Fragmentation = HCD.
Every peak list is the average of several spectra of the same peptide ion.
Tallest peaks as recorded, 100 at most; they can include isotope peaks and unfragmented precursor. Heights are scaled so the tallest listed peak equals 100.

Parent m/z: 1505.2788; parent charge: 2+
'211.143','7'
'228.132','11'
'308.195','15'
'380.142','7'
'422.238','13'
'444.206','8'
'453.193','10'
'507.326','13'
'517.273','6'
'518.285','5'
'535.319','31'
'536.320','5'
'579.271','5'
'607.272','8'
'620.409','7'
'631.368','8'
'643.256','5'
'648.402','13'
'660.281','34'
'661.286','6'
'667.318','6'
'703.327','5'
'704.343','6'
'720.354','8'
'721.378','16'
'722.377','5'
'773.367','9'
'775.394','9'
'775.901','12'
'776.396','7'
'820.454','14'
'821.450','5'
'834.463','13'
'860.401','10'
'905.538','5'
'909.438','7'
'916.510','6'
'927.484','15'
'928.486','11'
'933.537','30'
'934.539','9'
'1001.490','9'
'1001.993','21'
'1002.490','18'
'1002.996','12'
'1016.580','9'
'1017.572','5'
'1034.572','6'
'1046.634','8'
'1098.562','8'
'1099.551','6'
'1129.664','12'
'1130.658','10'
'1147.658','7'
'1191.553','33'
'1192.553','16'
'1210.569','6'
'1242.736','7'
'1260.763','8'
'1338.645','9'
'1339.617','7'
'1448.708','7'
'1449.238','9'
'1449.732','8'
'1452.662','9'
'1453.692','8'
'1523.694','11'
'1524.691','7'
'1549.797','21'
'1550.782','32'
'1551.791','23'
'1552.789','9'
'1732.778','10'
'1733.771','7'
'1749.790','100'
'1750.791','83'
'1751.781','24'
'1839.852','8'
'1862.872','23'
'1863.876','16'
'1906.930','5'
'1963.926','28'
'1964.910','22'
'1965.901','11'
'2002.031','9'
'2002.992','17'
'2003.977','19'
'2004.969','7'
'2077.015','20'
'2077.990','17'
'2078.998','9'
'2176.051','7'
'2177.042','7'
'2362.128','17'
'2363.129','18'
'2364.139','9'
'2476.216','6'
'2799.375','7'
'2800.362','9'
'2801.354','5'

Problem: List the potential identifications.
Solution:
1. LPPLNIGEVLTLPEANFPSFSLPNC[+57.0215]NR (confidence 99%)

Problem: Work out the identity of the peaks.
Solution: 660.281 y5, 773.367 y6, 860.401 y7, 1191.553 y10, 1452.662 y12, 1523.694 y13, 1749.790 y15, 1862.872 y16, 1963.926 y17, 2077.015 y18, 2176.051 y19, 2362.128 y21, 2799.375 y25, 1448.708 y26(2+), 211.143 b2, 308.195 b3, 535.319 b5, 648.402 b6, 834.463 b8, 933.537 b9, 1046.634 b10, 1147.658 b11, 1260.763 b12, 643.256 y5-NH3, 1732.778 y15-NH3, 518.285 b5-NH3, 631.368 b6-NH3, 916.510 b9-NH3, 1129.664 b11-H2O, 1242.736 b12-H2O, 507.326 a5, 620.409 a6, 905.538 a9, 228.132 internal LN, 422.238 internal PPLN, 536.320 b5 isotope, 661.286 y5 isotope, 934.539 b9 isotope, 1130.658 b11-H2O isotope, 1192.553 y10 isotope, 1524.691 y13 isotope, 1733.771 y15-NH3 isotope, 1750.791 y15 isotope, 1751.781 y15 2nd isotope, 1863.876 y16 isotope, 1964.910 y17 isotope, 1965.901 y17 2nd isotope, 2077.990 y18 isotope, 2078.998 y18 2nd isotope, 2177.042 y19 isotope, 2363.129 y21 isotope, 2364.139 y21 2nd isotope, 2800.362 y25 isotope, 2801.354 y25 2nd isotope

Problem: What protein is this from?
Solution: Histidine-rich glycoprotein (Hrg, Q9ESB3), residues 461 to 487.

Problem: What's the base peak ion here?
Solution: m/z 1749.790 = y15; the last 15 residues (PEANFPSFSLPNCNR), charge 1+.

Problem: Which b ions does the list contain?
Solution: b2, b3, b5, b6, b8, b9, b10, b11 and b12.